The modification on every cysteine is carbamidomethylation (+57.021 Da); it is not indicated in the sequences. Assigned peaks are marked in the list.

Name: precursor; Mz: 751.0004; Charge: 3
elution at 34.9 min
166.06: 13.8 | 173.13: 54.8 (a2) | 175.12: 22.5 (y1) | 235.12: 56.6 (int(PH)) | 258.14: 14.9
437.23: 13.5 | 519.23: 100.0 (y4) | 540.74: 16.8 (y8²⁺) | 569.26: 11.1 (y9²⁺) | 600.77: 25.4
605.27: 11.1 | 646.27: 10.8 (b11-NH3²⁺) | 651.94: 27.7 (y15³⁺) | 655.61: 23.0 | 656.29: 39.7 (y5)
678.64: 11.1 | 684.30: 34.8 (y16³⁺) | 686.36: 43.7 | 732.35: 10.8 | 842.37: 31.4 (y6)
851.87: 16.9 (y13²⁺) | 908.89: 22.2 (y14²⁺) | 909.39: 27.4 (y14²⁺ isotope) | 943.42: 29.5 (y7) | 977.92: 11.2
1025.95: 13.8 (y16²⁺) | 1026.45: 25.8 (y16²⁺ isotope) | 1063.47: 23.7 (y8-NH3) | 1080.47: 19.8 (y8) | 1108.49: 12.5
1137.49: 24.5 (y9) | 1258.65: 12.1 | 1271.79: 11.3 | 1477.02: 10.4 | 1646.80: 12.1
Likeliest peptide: SIPHNCYEIGHTWHPSCR
How sure: 99%
Modifications: only the fixed ones
Calculated monoisotopic mass: 2249.9847 Da
Explained intensity: 72%
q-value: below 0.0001
Protein: Transmembrane protein 135 (TMEM135, Q86UB9)
Location: 7-24
Species: Homo sapiens
Order not shown by the fragments: S1-I2, C6-I9, P15-C17

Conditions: Species sampled: Homo sapiens. Experimental condition: material: retinal pigment epithelium, organelle-enriched fraction; clinical group: no AMD (Minnesota Grading System stage 1). Cleavage enzyme: trypsin. The experiment used Orbitrap Fusion Lumos as its mass spectrometer.